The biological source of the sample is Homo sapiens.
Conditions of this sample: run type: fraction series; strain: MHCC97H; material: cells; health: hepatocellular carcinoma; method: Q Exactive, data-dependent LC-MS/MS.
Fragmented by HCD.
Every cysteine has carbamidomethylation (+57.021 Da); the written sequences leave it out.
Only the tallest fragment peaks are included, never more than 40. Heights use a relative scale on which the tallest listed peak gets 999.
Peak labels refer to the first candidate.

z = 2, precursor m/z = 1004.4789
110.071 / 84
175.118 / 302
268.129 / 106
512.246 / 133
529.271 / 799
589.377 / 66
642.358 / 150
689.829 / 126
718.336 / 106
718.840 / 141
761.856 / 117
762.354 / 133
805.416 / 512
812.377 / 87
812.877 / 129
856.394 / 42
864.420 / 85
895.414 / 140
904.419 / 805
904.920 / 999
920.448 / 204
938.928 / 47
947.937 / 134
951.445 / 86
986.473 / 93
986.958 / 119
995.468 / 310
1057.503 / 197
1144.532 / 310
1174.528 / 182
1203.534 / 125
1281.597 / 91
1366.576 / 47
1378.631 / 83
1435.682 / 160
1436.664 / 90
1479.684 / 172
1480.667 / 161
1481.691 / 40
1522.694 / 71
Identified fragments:
175.118,y1
529.271,y4
642.358,y5
805.416,y6
920.448,y7
1057.503,y8
1144.532,y9
1281.597,y10
1378.631,y11
689.829,y11^2+
1435.682,y12
718.336,y12^2+
1522.694,y13
761.856,y13^2+
812.377,y14^2+
904.419,y16^2+
947.937,y17^2+
864.420,b9
951.445,b10
1203.534,b12
1479.684,b14
512.246,y4-NH3
895.414,y16-H2O^2+
938.928,y17-H2O^2+
995.468,prec-H2O^2+
110.071,Imm-H
718.840,y12^2+ isotope
762.354,y13^2+ isotope
812.877,y14^2+ isotope
904.920,y16^2+ isotope
Likeliest peptide: LSPSTSGPHSHDYLPQER
Probability: 0.99
Other possibilities: -
Modifications: none; Formula: C86H130N26O30; Precursor mass error: -0.7 ppm; Share of listed intensity explained: 88%; Backbone bonds with an ion: 14 of 17; Protein match: Helicase MOV-10 (MOV10, Q9HCE1); Position in protein: 968-985